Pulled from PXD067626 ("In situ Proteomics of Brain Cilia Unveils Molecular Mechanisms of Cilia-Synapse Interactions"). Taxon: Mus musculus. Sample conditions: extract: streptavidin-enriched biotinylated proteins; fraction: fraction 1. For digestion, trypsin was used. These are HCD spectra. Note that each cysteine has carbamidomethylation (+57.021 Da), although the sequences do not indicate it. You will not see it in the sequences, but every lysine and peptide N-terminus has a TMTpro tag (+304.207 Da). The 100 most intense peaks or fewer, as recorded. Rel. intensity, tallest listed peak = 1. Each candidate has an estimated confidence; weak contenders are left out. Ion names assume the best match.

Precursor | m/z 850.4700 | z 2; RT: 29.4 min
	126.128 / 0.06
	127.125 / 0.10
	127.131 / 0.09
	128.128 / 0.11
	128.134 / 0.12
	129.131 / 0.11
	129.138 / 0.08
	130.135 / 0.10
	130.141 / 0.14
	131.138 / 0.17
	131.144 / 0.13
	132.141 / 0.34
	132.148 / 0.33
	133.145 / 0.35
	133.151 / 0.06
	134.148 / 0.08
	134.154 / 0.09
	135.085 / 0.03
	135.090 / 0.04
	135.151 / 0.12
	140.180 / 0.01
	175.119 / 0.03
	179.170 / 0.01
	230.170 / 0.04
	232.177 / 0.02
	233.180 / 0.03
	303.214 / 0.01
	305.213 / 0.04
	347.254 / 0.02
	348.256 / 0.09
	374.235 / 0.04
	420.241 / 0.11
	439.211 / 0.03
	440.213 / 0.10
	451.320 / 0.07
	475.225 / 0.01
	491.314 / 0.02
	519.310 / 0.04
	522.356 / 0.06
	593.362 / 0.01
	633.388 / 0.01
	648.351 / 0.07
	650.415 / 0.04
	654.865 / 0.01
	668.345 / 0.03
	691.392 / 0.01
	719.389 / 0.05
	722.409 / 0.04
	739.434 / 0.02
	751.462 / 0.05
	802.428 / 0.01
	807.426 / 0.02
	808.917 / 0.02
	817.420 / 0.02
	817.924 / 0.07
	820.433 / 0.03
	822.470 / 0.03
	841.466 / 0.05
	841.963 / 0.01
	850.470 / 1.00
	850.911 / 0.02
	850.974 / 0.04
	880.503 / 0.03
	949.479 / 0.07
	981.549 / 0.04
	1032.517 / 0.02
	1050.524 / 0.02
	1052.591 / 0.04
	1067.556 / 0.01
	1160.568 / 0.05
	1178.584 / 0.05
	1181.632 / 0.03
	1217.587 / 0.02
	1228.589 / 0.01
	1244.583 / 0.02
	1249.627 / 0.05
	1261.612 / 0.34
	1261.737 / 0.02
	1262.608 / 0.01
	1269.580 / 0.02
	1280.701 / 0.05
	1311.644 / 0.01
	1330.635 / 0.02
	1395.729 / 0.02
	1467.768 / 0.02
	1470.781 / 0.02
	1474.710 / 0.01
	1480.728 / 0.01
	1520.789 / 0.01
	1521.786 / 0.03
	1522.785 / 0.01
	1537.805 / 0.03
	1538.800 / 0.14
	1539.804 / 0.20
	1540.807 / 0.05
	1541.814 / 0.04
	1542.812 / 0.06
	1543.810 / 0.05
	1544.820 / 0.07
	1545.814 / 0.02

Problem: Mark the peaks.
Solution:
- y1 +K, 451.320
- y2 +A, 522.356
- y3 +Q, 650.415
- y4 +T, 751.462
- y5 +E, 880.503
- y6 +T, 981.549
- y7 +A, 1052.591
- y8 +E, 1181.632
- y9 +V, 1280.701
- b1 +D, 420.241
- b2 +V, 519.310
- b3 +E, 648.351
- b4 +A, 719.389
- b5 +T, 820.433
- b6 +E, 949.479
- b7 +T, 1050.524
- b8 +Q, 1178.584
- b9 +A, 1249.627
- y3-NH3, 633.388
- b5-H2O, 802.428
- b7-H2O, 1032.517
- b8-H2O, 1160.568
- a2, 491.314
- a4, 691.392
- precursor-H2O++, 841.466
- precursor++, 850.470
- intact tag, 305.213
- reporter, 126.128
- reporter, 127.125
- reporter, 127.131
- reporter, 128.128
- reporter, 128.134
- reporter, 129.131
- reporter, 129.138
- reporter, 130.135
- reporter, 130.141
- reporter, 131.138
- reporter, 131.144
- reporter, 132.141
- reporter, 132.148
- reporter, 133.145
- reporter, 133.151
- reporter, 134.148
- reporter, 134.154
- reporter, 135.151
- precursor-H2O++ iso1, 841.963
- precursor++ iso1, 850.974

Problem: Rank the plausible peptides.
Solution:
1. DVEATETQAK (prob. 99%)

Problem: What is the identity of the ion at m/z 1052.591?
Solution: m/z 1052.591 is identified as y7, representing the last 7 residues (ATETQAK), charge 1+.